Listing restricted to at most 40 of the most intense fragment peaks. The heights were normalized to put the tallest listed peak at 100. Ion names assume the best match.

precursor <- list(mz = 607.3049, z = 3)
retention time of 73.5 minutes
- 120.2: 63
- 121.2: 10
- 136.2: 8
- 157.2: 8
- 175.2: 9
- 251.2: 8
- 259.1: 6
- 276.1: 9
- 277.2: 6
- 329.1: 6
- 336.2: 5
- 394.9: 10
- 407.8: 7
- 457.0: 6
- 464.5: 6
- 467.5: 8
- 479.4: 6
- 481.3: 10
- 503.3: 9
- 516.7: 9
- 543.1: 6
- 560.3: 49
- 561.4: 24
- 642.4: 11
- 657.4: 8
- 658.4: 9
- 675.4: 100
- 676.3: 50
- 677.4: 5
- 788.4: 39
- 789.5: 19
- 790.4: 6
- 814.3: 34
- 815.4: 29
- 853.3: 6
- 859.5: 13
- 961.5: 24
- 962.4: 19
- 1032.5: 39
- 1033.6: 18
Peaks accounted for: 175.2 = y1 | 276.1 = y2 | 503.3 = y4 | 560.3 = y5 | 675.4 = y6 | 788.4 = y7 | 394.9 = y7++ | 859.5 = y8 | 251.2 = b2 | 479.4 = b4 | 642.4 = b5 | 814.3 = b7 | 407.8 = b7++ | 961.5 = b8 | 481.3 = b8++ | 1032.5 = b9 | 516.7 = b9++ | 157.2 = y1-H2O | 259.1 = y2-NH3 | 657.4 = y6-H2O | 336.2 = a3 | 120.2 = imm(F) | 136.2 = imm(Y) | 676.3 = y6 isotope | 789.5 = y7 isotope | 1033.6 = b9 isotope
Peptide candidates: {"LHLDYGDFAIDGNLTR": "almost certain, 99%"}
Chemical formula: C81H122N22O26; Error: +1.5 ppm; Explained intensity: 80%; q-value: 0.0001; Observed mass: 1818.893 Da

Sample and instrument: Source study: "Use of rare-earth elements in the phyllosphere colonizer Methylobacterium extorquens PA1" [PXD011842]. Sample species: Methylorubrum extorquens PA1. Sample details: strain: PA1; material: bacterial cells. The digest was prepared with trypsin. Instrument: Orbitrap Fusion (fragmentation by HCD). Fragment m/z values are accurate only to about 0.5.